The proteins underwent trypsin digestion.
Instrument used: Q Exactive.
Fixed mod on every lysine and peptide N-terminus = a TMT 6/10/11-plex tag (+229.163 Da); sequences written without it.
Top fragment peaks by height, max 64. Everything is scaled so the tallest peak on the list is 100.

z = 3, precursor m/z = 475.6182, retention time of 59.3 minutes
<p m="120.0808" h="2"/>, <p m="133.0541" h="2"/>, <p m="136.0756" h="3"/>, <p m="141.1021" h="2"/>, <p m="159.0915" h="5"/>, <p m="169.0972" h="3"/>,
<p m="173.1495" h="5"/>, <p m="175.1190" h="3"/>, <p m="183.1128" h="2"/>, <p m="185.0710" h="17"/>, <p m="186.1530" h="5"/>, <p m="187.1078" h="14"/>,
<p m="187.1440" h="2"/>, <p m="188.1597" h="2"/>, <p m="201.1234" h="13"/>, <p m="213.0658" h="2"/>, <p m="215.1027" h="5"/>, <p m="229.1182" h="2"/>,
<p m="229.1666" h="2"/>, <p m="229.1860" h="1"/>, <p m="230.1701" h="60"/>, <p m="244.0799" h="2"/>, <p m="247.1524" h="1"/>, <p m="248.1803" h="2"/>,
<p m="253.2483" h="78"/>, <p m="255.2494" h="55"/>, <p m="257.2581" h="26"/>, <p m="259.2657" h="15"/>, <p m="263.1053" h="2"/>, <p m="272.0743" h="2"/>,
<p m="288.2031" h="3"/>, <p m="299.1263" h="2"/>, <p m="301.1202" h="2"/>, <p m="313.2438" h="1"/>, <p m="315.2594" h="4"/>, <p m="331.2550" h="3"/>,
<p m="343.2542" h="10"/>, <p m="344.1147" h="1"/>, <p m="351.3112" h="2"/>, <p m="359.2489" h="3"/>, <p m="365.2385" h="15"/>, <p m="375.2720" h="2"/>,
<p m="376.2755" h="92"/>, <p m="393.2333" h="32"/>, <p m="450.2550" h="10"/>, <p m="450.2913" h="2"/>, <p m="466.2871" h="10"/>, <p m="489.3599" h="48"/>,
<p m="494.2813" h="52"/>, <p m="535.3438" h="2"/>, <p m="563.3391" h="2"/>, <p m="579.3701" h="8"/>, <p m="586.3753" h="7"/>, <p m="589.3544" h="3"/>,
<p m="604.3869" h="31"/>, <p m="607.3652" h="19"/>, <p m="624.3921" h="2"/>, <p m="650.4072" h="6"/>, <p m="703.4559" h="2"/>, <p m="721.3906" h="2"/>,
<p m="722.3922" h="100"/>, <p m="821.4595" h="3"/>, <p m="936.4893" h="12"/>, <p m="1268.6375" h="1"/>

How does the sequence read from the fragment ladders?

A neutral mass of 1423.833 Da follows from the precursor at m/z 475.6182 with charge 3+.

y fragments, read from the C-terminus, starting with one water and one proton (19.018):
y1 376.2755: +357.2577 = K(+229.16)
y2 489.3599: +113.0844 = L/I
y3 604.3869: +115.0270 = D
y4 703.4559: +99.0690 = V
The last y ion falls 721.38 short of MH+, which corresponds to a gap that this step does not resolve

Beginning at a proton (1.007), read the b ions from the N-terminus:
b1 393.2333: +392.2260 = Y with the terminal +229.16
b2 494.2813: +101.0480 = T
b3 607.3652: +113.0839 = L/I
b4 722.3922: +115.0270 = D
b5 821.4595: +99.0673 = V
b6 936.4893: +115.0298 = D
From the last b ion to the whole peptide (MH+ - H2O): 470.34 = a gap that fits K(+229.16) + L/I (order open)

The match is YTLDVDLK (calculated mass 1423.833 Da). These steps cannot tell L from I.

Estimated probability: 99%
Ions assigned:
ion	m/z
imm Y	136.0756
internal DV-CO	187.1078
internal LD-CO	201.1234
internal DV	215.1027
internal LD	229.1182
cleaved tag	230.1701
y1-NH3	359.2489
a1	365.2385
y1	376.2755
b1	393.2333
y6++	466.2871
y2	489.3599
b2	494.2813
a3	579.3701
y3-H2O	586.3753
b3-H2O	589.3544
y3	604.3869
b3	607.3652
y4	703.4559
b4	722.3922
b5	821.4595
b6	936.4893